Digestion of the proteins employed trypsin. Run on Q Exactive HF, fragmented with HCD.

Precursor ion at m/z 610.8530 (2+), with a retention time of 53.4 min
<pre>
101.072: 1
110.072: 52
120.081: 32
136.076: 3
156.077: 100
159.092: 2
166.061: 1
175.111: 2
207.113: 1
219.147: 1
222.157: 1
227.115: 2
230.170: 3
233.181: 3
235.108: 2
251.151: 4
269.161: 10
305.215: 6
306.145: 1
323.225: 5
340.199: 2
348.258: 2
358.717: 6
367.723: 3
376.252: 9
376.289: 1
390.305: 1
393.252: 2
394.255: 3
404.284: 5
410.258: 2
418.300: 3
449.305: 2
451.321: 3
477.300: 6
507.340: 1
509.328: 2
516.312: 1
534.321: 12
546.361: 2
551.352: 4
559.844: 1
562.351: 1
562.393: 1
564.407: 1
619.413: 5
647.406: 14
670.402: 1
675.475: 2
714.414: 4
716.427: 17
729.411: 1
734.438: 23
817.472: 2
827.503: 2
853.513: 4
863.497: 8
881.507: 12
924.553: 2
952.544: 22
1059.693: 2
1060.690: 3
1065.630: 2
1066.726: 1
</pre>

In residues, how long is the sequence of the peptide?
It has 9 residues.

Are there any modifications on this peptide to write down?
Yes, record a TMTpro tag on the N-terminus.

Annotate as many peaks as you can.
156.077 is y1+ +H, 269.161 is y2+ +I, 340.199 is y3+ +A, 376.252 is b1+ +[+304.2071]-A, 477.300 is b2+ +T, 534.321 is b3+ +G, 647.406 is b4+ +I, 734.438 is b5+ +S, 881.507 is b6+ +F, 952.544 is b7+ +A, 1065.630 is b8+ +I, 251.151 is y2-H2O+, 516.312 is b3-H2O+, 716.427 is b5-H2O+, 863.497 is b6-H2O+, 348.258 is a1+, 449.305 is a2+, 619.413 is a4+, 853.513 is a6+, 924.553 is a7+, 207.113 is internal-SF-CO, 235.108 is internal-SF, 306.145 is internal-SFA, 110.072 is imm(H), 120.081 is imm(F), 305.215 is whole tag

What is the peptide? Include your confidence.
[+304.2071]-ATGISFAIH
Match confidence: very strong